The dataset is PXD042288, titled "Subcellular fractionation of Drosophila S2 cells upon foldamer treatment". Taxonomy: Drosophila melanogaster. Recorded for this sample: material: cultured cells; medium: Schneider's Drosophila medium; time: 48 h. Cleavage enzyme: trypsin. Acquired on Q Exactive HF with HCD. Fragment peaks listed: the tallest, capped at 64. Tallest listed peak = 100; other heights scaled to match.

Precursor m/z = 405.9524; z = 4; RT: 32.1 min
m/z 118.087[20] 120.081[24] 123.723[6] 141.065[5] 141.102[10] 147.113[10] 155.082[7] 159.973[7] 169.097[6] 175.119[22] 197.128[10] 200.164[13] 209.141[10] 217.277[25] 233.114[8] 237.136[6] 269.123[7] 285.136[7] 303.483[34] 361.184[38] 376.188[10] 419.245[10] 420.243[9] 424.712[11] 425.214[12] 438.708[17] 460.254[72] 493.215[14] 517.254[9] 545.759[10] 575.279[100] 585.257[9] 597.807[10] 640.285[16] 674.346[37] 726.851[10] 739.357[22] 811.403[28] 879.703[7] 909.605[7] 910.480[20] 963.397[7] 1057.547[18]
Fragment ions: [(175.119, "y_1+ +R"), (361.184, "y_3+ +GE"), (460.254, "y_4+ +V"), (575.279, "y_5+ +D"), (674.346, "y_6+ +V"), (811.403, "y_7+ +H"), (910.480, "y_8+ +V"), (1057.547, "y_9+ +F"), (597.807, "y_10++ +H"), (726.851, "y_13++ +GNS"), (517.254, "y_14+++ +P"), (169.097, "b_2+ +AP"), (141.102, "a_2+"), (155.082, "int. PG"), (209.141, "int. VH-CO"), (237.136, "int. VH"), (269.123, "int. PGN"), (285.136, "int. HF"), (493.215, "int. PGNSH"), (640.285, "int. PGNSHF"), (120.081, "imm(F)")]
Best match: APGNSHFVHVDVGER - 99%
Mods: none
Precursor mass error: +0.0 ppm
Matched intensity: 64%
Bond coverage: 11 of 14
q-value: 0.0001
Organism: Drosophila melanogaster
Precursor neutral mass: 1619.780 Da
Order taken from the database: G3-S5, G13-E14